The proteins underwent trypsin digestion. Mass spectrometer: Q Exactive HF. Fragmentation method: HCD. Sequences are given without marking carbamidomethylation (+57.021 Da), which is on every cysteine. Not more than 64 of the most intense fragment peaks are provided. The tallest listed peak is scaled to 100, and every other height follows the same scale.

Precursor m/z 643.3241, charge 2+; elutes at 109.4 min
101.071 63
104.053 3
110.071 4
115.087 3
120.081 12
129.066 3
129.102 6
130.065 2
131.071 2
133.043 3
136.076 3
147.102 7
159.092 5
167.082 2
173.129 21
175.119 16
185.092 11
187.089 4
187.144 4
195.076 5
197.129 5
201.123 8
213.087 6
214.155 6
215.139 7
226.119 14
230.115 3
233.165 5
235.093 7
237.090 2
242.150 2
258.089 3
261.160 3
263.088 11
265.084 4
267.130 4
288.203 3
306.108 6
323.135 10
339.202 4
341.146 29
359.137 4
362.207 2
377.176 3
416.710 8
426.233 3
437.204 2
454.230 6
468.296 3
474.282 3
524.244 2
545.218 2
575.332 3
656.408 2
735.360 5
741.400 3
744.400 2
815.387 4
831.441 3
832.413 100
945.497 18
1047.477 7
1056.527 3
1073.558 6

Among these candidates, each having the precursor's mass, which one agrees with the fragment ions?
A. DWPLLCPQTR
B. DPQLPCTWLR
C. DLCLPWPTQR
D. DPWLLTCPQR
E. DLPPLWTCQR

Which one? B, DPQLPCTWLR. b and y ions matched: 1 for A, 12 for B, 1 for C, 3 for D and 1 for E.

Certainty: confident, 99%
Peaks accounted for: 101.071 imm(Q), 133.043 imm(C(cam)), 159.092 imm(W), 175.119 y1, 185.092 a2, 195.076 b2-H2O, 213.087 b2, 214.155 internal QL-CO, 226.119 internal PQ, 242.150 internal QL, 258.089 internal PC, 288.203 y2, 323.135 b3-H2O, 339.202 internal PQL, 341.146 b3, 359.137 internal PCT, 416.710 y6^2+, 426.233 a4, 437.204 b4-NH3, 454.230 b4, 474.282 y3, 545.218 internal PCTW, 575.332 y4, 735.360 y5, 815.387 y6-NH3, 832.413 y6, 945.497 y7, 1056.527 y8-NH3, 1073.558 y8